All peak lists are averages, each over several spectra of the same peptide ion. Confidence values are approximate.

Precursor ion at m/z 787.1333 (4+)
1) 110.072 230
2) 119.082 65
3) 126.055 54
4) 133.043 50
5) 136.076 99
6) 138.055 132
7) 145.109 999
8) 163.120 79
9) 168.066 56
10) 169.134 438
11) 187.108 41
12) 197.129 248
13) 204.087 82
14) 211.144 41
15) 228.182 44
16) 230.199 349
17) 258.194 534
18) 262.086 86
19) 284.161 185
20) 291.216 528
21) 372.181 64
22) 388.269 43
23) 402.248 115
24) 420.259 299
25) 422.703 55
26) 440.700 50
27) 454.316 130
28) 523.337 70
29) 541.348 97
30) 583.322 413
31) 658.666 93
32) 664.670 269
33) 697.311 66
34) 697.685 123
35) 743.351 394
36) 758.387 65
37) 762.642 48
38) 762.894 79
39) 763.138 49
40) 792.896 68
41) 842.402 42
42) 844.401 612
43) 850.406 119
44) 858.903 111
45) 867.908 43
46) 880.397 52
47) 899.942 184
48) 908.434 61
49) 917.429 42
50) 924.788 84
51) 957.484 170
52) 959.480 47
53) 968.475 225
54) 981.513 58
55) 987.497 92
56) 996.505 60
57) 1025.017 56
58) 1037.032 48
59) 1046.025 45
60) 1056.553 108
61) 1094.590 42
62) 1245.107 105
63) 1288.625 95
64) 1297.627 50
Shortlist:
1. [+144.1021]-LPVSS[+79.9663]STSNLHVDREQDVITC[+57.0215]YEK[+144.1021] [40%]
2. [+144.1021]-LPVSSS[+79.9663]TSNLHVDREQDVITC[+57.0215]YEK[+144.1021] [30%]
3. [+144.1021]-LPVSSSTS[+79.9663]NLHVDREQDVITC[+57.0215]YEK[+144.1021] [15%]
4. [+144.1021]-LPVSSST[+79.9663]SNLHVDREQDVITC[+57.0215]YEK[+144.1021] [10%]
Positional isomers that this scan does not fully resolve.
Source protein: Tetratricopeptide repeat protein 7B (Ttc7b, E9Q6P5)
Ions assigned, taking the likeliest candidate: 110.072 -> imm(H), 133.043 -> imm(C(cam)), 136.076 -> imm(Y), 145.109 -> whole tag, 169.134 -> int(PV-CO), 187.108 -> int(VS), 197.129 -> int(PV), 230.199 -> a1, 258.194 -> b1, 262.086 -> int(TC[+57.0215]), 284.161 -> int(PVS), 291.216 -> y1, 372.181 -> y4^2+, 402.248 -> y2-H2O, 420.259 -> y2, 422.703 -> y5^2+, 454.316 -> b3, 523.337 -> b4-H2O, 541.348 -> b4, 583.322 -> y3, 743.351 -> y4, 762.642 -> p-H3PO4^4+, 762.894 -> p-H3PO4^4+ isotope, 763.138 -> p-H3PO4^4+ 2nd isotope, 792.896 -> y11^2+, 844.401 -> y5, 850.406 -> y12^2+, 899.942 -> y13^2+, 957.484 -> y6, 968.475 -> y14^2+, 996.505 -> b17-H3PO4^2+, 1025.017 -> y15^2+, 1056.553 -> y7, 1297.627 -> y21-H3PO4^2+

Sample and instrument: The biological source of the sample is Mus musculus. Fragmentation was carried out by HCD.